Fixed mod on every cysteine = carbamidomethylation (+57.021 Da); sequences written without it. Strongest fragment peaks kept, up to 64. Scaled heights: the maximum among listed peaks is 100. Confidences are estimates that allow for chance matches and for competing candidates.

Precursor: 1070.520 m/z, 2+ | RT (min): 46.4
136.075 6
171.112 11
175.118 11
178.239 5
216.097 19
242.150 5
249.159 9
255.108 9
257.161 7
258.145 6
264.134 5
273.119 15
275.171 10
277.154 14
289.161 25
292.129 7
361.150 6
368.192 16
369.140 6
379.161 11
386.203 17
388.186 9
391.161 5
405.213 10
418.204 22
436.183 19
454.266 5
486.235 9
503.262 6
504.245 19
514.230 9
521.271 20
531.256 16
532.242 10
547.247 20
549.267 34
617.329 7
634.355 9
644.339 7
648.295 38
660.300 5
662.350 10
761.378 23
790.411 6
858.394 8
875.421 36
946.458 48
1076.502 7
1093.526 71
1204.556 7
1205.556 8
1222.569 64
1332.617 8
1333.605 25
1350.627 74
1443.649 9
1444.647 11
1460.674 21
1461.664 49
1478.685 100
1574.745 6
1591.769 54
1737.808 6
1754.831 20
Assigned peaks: 1478.685 [y_12], 1350.627 [y_11], 1093.526 [y_9], 1222.569 [y_10], 1591.769 [y_13], 1461.664 [y_12-NH3], 946.458 [y_8], 648.295 [y_5], 875.421 [y_7], 549.267 [b_5], 1333.605 [y_11-NH3], 289.161 [y_2], 761.378 [y_6], 418.204 [y_3], 1460.674 [y_12-H2O], 521.271 [a_5], 1754.831 [y_14], 547.247 [y_4], 216.097 [int. SQ], 436.183 [int. GSQY], 386.203 [b_4], 368.192 [b_4-H2O], 531.256 [b_5-H2O], 273.119 [int. GSQ], 277.154 [int. YI], 171.112 [b_2], 379.161 [int. SQY], 175.118 [y_1], 405.213 [int. QYI], 662.350 [b_6], 532.242 [b_5-NH3], 634.355 [a_6], 255.108 [int. GSQ-H2O], 249.159 [int. YI-CO], 1205.556 [y_10-H2O iso1], 858.394 [y_7-NH3], 1332.617 [y_11-H2O], 1204.556 [y_10-H2O], 292.129 [int. QY], 1076.502 [y_9-NH3], 644.339 [b_6-H2O], 1574.745 [y_13-NH3], 1737.808 [y_14-NH3], 258.145 [b_3], 136.075 [imm(Y)], 361.150 [int. SQY-H2O], 790.411 [b_7], 264.134 [int. QY-CO], 242.150 [int. IQ]
Ranked matches: {"LGSQYIQQEFANLTEENR": "confident"}
Modifications: none | Monoisotopic mass: 2139.0233 Da | Bond coverage: 16 of 17 | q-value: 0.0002 | Protein: Chaperone protein ClpB (clpB, A0A2G9IGD8) | Residues: 718-735 | Species: Prevotella intermedia | Neutral mass: 2139.025 Da

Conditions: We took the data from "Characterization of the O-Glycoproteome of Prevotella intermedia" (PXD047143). The sample comes from Prevotella intermedia ATCC 25611 = DSM 20706. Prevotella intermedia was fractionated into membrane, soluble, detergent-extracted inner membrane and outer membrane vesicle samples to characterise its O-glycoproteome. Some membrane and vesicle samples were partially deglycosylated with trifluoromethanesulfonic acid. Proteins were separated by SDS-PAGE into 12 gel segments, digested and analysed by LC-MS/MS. Conditions of this sample: strain: ATCC 25611. Proteolysis was carried out with trypsin. Spectra were acquired by HCD fragmentation; the instrument was Orbitrap Fusion Lumos.